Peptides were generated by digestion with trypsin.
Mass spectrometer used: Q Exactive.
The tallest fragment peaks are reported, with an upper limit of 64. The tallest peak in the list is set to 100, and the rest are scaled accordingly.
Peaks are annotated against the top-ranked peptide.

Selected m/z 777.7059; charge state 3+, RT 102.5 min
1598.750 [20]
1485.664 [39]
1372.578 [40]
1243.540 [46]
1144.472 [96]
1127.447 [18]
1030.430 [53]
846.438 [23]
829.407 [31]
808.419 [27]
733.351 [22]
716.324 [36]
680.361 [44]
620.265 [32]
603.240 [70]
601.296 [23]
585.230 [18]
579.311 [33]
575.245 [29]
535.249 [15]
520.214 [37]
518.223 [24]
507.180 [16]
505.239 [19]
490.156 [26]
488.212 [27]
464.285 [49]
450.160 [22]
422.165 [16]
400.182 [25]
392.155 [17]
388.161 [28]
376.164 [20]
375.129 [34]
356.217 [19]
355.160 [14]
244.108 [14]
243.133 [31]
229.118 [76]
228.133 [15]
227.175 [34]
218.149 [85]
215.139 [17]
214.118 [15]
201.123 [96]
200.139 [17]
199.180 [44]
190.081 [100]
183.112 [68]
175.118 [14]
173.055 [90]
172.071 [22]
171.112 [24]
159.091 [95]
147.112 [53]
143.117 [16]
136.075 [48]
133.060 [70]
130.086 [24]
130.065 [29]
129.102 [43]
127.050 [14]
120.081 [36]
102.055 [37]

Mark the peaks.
{"imm. E": 102.055, "imm. F": 120.081, "y1-H2O": 129.102, "y1-NH3": 130.086, "imm. Y": 136.075, "internal GI-CO": 143.117, "y1": 147.112, "internal GI": 171.112, "internal GN": 172.071, "internal DG": 173.055, "internal II-CO": 199.180, "y2-H2O": 200.139, "a2": 201.123, "internal VN": 214.118, "internal LE-CO": 215.139, "y2": 218.149, "internal II": 227.175, "b2": 229.118, "internal LE": 243.133, "internal ILE": 356.217, "internal GNYG": 392.155, "b4": 400.182, "internal DGNY": 450.160, "y4": 464.285, "y5": 579.311, "b6-NH3": 603.240, "b6": 620.265, "y6": 680.361, "b7-NH3": 716.324, "b7": 733.351, "y7": 808.419, "b8-NH3": 829.407, "b8": 846.438, "y8": 1030.430, "y9-NH3": 1127.447, "y9": 1144.472, "y10": 1243.540, "y11": 1372.578, "y12": 1485.664, "y13": 1598.750}

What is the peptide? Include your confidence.
IDGNYGIILEVNC(+119.00)QTDFVAK
P(correct): 90%

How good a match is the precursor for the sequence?
The computed m/z is 777.7047; the error is therefore +1.5 ppm.

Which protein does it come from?
Elongation factor Ts (tsf, P0A6P3, Escherichia coli), residues 66 to 85.

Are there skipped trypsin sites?
Zero.

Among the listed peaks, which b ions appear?
b2, b4, b6, b7 and b8.